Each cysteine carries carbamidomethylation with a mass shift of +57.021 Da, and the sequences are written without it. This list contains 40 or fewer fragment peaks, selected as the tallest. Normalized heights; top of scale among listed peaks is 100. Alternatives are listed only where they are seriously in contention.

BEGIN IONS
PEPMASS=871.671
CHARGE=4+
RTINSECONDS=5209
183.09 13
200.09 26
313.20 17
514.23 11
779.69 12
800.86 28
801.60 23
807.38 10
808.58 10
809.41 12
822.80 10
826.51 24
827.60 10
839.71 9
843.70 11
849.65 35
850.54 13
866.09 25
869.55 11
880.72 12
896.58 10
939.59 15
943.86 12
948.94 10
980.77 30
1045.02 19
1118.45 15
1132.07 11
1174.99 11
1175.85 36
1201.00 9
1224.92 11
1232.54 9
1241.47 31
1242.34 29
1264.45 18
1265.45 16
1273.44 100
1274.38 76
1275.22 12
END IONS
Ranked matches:
- AQIAVDNNIPVNFQSLDYFDRQEFVEM[+15.9949]HK, 0.90
Formula: C155H231N41O49S; From protein: Uncharacterized protein (TGME49_297810, A0A125YGW7); Residues: 148-176; Stretches of unproven order: A1-Q2, A4-N8, N12-Q14, S15-L16, D17-K29
Marked peaks: b2-17 at 183.09, b2 at 200.09, b3 at 313.20, b8-17 at 809.41, b8 at 826.51, b8 M+1 at 827.60, y13^2 at 880.72, b9 at 939.59, y15^2 at 980.77, y18^2 at 1174.99, y19^2 at 1224.92, y20^2 at 1273.44

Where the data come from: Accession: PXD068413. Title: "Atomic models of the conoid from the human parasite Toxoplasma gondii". Organism(s): Toxoplasma gondii. Peptides were produced with trypsin as the protease. These spectra were measured on Orbitrap Eclipse. Expect fragment mass errors of up to 0.5 m/z.